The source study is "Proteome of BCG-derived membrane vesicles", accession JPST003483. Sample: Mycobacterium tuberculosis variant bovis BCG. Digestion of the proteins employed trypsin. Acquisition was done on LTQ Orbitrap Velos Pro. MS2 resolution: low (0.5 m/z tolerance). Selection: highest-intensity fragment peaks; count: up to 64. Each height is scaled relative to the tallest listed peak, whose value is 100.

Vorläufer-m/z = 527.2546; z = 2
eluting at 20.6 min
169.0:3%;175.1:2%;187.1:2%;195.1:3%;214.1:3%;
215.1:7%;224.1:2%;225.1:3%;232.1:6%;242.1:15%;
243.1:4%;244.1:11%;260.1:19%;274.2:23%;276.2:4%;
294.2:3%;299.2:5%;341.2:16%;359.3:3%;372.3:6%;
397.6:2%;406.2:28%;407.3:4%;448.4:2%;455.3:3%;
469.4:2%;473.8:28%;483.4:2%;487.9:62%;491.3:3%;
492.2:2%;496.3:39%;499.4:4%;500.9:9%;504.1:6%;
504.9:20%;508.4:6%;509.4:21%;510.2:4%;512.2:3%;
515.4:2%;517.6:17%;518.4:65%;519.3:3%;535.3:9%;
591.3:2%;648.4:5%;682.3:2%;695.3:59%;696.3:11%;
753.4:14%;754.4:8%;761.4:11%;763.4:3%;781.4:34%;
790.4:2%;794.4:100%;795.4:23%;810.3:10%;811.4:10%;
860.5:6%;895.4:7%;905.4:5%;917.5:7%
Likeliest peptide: [Carbamidomethyl]-TTVC[Carbamidomethyl]YQPK
Assignment confidence: 0.70
Observed mass: 1052.495 Da
Interpreted peaks: a2 at 232.1; b2-18 at 242.1; y2 at 244.1; b2 at 260.1; b3-18 at 341.2; b3 at 359.3; y3 at 372.3; prec-18^2 at 518.4; y4 at 535.3; b5 at 682.3; y5 at 695.3; y5 M+1 at 696.3; y6 at 794.4; y6 M+1 at 795.4; b6 at 810.3; y7 at 895.4